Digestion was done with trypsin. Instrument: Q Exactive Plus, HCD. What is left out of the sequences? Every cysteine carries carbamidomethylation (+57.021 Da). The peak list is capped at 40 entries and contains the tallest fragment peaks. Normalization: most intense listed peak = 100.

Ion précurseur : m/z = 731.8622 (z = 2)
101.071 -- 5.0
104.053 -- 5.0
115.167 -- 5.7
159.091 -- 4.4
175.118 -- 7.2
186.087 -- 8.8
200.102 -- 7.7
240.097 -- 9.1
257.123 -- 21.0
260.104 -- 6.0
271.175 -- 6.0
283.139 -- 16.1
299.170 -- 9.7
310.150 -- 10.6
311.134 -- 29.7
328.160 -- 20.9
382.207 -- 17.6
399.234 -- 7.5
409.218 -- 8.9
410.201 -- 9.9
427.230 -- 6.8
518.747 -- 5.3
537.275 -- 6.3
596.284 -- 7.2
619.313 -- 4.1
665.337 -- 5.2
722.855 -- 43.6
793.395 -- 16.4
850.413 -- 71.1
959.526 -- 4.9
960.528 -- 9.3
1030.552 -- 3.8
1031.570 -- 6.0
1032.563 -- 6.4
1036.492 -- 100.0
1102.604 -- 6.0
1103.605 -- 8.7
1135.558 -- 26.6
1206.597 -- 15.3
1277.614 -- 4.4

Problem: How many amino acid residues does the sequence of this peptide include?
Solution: Its length is 14 residues.

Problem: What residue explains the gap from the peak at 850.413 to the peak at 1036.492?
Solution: Peak-to-peak difference 186.079; matches tryptophan (W), residue mass 186.079.

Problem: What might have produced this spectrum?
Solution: QGAAVWGGAQTFNR 0.99

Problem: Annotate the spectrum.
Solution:
- 175.118: y1
- 537.275: y4
- 665.337: y5
- 793.395: y7
- 850.413: y8
- 1036.492: y9
- 518.747: y9++
- 1135.558: y10
- 1206.597: y11
- 186.087: b2
- 257.123: b3
- 328.160: b4
- 427.230: b5
- 240.097: b3-NH3
- 310.150: b4-H2O
- 311.134: b4-NH3
- 409.218: b5-H2O
- 410.201: b5-NH3
- 596.284: b6-NH3
- 101.071: a1
- 399.234: a5
- 722.855: parent-H2O++
- 200.102: int AQ
- 299.170: int GAAV
- 159.091: imm(W)